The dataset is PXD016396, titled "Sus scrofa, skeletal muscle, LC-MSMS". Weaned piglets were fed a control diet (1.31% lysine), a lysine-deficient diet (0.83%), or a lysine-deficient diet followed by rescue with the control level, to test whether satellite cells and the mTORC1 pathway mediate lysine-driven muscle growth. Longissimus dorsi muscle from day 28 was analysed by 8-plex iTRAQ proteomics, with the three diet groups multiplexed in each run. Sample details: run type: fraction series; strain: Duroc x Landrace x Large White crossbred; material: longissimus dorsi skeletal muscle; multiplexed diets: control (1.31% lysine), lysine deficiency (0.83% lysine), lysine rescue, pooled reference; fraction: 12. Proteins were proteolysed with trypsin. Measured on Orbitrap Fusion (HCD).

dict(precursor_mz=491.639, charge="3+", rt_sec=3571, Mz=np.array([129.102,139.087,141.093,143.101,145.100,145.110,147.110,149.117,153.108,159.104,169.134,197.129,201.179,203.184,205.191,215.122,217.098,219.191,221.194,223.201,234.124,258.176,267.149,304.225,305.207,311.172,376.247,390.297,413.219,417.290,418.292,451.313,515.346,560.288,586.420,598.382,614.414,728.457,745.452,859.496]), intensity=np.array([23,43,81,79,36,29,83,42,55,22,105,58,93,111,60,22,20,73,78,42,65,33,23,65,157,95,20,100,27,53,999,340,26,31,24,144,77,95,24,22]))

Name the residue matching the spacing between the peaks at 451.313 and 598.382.
The distance between the peaks is 147.069, which fits the residue mass of phenylalanine (F), 147.068.

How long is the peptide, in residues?
Number of residues: 7.

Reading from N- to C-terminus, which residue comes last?
The residue is lysine (K).

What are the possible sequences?
(itraq8)-LPVNFFK(itraq8) [0.99]

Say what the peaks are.
169.134: internal-PV-CO
197.129: internal-PV
311.172: internal-PVN
390.297: a1
418.292: b1
451.313: y1
515.346: b2
586.420: a3
598.382: y2
614.414: b3
728.457: b4
745.452: y3
859.496: y4